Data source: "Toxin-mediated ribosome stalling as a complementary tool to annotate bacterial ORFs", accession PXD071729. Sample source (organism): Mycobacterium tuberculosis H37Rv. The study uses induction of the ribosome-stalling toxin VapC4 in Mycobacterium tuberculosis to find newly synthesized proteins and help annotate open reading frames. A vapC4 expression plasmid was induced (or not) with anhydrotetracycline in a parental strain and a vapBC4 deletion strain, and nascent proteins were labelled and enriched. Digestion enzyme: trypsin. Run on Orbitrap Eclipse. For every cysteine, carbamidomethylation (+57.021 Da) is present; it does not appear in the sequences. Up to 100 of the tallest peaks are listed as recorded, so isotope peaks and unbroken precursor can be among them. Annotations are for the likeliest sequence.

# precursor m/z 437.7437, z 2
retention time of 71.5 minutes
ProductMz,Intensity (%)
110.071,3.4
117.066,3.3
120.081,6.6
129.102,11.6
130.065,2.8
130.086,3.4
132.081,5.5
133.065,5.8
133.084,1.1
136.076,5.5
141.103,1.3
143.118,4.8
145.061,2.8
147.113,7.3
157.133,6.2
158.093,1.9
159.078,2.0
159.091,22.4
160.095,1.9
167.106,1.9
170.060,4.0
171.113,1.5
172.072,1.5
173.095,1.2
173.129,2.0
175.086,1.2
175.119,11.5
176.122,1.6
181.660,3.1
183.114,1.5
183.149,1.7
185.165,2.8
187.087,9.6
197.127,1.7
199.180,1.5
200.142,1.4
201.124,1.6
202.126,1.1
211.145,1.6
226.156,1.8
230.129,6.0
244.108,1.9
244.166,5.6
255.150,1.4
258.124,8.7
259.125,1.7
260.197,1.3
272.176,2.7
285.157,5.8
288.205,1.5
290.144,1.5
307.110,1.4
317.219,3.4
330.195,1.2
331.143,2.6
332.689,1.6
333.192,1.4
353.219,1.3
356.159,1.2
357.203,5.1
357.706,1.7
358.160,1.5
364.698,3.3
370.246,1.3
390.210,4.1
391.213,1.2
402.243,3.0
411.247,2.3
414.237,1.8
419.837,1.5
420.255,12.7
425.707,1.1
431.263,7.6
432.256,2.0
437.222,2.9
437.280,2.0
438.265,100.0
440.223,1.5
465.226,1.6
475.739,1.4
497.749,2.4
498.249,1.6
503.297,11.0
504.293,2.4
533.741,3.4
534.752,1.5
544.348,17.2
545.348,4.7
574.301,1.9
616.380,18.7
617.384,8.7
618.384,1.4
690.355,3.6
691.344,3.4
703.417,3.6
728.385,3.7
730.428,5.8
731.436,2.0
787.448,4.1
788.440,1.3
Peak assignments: 117.066 (a2); 129.102 (y1-H2O); 130.086 (y1-NH3); 145.061 (b2); 147.113 (y1); 159.091 (Imm-W); 160.095 (Imm-W 13C); 260.197 (y2); 285.157 (int LNG); 317.219 (y3); 331.143 (b3); 357.203 (y6-NH3(2+)); 357.706 (y6-NH3(2+) 13C); 414.237 (y4-NH3); 431.263 (y4); 544.348 (y5); 545.348 (y5 13C); 728.385 (b7); 730.428 (y6); 731.436 (y6 13C); 787.448 (y7)
Proposed sequence: SGWLNGIK - 99%
Modifications: none | Monoisotopic mass: 873.4709 Da | Precursor mass error: +2.3 ppm | Bond coverage: 7 of 7 | Protein: Steroid C26-monooxygenase (cyp125, P9WPP1) | Neutral mass: 873.473 Da | Residues the ladder does not order: none